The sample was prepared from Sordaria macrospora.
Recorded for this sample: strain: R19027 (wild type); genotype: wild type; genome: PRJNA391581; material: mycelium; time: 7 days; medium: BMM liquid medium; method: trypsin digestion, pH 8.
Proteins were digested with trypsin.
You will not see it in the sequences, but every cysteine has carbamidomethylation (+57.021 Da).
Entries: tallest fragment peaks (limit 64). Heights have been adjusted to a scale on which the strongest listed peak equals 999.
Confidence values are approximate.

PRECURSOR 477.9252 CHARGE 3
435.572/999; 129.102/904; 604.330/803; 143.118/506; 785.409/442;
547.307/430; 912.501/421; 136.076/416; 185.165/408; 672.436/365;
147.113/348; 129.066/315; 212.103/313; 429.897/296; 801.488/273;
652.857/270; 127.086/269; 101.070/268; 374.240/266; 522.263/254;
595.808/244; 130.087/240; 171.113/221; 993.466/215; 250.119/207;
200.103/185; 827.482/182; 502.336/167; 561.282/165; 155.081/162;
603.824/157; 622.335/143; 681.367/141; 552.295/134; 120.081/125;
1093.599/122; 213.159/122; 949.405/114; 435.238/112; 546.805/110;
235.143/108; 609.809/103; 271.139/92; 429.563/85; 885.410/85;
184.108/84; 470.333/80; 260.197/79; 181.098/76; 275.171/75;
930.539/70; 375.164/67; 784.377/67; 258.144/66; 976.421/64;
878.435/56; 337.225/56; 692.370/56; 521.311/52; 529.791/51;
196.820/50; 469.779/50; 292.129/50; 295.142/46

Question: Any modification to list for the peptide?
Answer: None.

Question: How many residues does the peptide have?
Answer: 13 residues long.

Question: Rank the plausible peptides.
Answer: AGPNYQEGLKNLK
Certainty: 99%

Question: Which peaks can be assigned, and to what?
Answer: 129.10 -> y1-H2O, 136.08 -> immonium Y, 672.44 -> y6, 147.11 -> y1, 129.07 -> b2, 801.49 -> y7, 101.07 -> a2, 374.24 -> y3, 130.09 -> y1-NH3, 502.34 -> y4, 603.82 -> y10(2+), 435.24 -> y11(3+), 546.81 -> y9(2+), 260.20 -> y2, 375.16 -> PNY internal
Probable co-eluting peptide: VLVKDADGNFVQK/3 at m/z 478.26, with 213.16 -> b2, 275.17 -> y2, 521.31 -> y4, 692.37 -> y6, 878.44 -> y8, 993.47 -> y9